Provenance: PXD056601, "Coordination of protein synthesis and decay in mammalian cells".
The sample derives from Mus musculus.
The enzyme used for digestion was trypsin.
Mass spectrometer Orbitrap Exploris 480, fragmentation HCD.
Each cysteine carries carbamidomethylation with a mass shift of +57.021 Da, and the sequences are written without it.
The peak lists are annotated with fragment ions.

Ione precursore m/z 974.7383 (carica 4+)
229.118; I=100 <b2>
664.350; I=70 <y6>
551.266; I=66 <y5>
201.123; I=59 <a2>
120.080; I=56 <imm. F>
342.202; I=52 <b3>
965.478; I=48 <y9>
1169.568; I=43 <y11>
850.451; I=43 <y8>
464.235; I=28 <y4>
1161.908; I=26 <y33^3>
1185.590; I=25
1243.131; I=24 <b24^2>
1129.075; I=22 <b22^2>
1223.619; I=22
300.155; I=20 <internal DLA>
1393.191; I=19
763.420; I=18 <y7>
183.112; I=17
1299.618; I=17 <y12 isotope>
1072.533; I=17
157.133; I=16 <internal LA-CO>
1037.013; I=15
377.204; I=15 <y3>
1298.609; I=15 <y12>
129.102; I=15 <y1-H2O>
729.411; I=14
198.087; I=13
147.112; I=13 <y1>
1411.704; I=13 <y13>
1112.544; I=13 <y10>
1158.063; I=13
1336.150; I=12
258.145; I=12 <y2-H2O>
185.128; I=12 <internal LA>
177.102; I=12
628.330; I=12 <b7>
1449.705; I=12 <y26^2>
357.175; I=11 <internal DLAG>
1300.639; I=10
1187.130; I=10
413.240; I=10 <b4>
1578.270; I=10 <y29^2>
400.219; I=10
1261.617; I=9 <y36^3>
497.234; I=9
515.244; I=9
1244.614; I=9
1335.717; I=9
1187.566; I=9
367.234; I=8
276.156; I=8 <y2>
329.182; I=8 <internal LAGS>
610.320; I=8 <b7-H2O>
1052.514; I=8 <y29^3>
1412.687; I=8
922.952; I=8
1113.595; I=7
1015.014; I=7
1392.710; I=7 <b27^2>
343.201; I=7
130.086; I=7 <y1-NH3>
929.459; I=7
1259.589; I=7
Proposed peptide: IDLAGSALSGILDKDLSDRSNDIDLEGFDSVISSTEK [very high, 99%]
Modifications: none | Precursor error: +0.5 ppm | Share of listed intensity explained: 75% | Source protein: SH3 domain-containing kinase-binding protein 1 (Sh3kbp1, Q8R550) | Protein positions: 483-519 | Measured neutral mass: 3894.924 Da | Order taken from the database: G5-A7, S9-I11, L12-D22, I23-D24